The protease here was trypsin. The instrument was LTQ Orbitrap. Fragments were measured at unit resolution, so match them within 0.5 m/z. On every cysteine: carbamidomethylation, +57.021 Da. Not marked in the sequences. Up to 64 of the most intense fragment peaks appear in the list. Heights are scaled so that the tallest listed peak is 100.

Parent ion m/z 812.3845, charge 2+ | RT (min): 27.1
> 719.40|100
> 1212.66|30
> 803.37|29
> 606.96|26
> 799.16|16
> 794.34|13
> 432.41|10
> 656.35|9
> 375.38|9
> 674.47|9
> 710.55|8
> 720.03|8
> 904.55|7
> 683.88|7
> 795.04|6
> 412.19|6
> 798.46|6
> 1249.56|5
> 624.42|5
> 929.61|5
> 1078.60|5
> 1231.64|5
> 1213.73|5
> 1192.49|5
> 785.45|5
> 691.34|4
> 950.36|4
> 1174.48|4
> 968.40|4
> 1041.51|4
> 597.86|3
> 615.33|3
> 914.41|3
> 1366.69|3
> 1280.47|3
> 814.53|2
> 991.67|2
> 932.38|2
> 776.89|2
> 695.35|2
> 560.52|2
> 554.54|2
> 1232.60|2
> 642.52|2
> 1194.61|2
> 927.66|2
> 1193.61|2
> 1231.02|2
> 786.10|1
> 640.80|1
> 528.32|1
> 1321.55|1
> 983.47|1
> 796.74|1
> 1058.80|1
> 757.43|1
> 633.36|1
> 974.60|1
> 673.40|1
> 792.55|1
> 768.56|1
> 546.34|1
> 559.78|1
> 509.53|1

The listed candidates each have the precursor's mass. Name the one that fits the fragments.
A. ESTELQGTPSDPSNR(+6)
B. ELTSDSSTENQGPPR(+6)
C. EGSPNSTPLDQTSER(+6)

Candidate B: ELTSDSSTENQGPPR(+6). Count of matched b and y ions: 1 for A, 17 for B and 2 for C.

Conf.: high, 99%
Labelled peaks: {"375.38": "y3", "432.41": "y4", "615.33": "b6-H2O", "656.35": "y6-H2O", "674.47": "y6", "691.34": "y13++", "785.45": "y7-H2O", "904.55": "y8", "932.38": "b9-H2O", "950.36": "b9", "991.67": "y9", "1078.60": "y10", "1174.48": "b11-H2O", "1192.49": "b11", "1231.64": "b12-H2O", "1249.56": "b12"}